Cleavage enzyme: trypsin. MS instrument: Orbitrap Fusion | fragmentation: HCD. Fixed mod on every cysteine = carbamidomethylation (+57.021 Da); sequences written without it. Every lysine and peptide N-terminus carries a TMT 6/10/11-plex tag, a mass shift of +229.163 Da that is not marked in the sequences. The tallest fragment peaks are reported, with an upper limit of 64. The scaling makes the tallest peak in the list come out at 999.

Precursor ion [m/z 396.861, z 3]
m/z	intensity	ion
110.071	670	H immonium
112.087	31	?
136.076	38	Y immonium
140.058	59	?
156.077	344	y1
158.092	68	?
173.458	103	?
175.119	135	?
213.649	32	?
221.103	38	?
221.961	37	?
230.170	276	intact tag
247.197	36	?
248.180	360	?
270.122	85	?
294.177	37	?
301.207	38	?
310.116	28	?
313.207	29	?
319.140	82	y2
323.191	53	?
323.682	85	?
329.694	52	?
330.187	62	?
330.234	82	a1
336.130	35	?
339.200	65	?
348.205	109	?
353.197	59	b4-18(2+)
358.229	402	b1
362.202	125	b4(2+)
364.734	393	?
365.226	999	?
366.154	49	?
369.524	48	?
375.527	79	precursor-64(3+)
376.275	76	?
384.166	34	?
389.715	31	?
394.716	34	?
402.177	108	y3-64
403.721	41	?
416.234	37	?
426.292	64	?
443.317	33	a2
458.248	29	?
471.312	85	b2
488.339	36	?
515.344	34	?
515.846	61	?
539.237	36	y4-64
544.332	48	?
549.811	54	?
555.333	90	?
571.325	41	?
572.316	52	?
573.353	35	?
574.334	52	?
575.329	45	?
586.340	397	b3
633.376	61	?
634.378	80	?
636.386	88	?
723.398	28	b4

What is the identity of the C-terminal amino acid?
H, histidine.

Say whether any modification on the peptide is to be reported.
Yes, report oxidation on M5.

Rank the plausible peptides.
QIDHM(+15.99)YH
Reliability: 99%
Not ruled out: nothing close

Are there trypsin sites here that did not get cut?
No missed cleavages.

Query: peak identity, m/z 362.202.
The peak at m/z 362.202 is the ion b4(2+), which here means the first 4 residues (QIDH), charge 2+.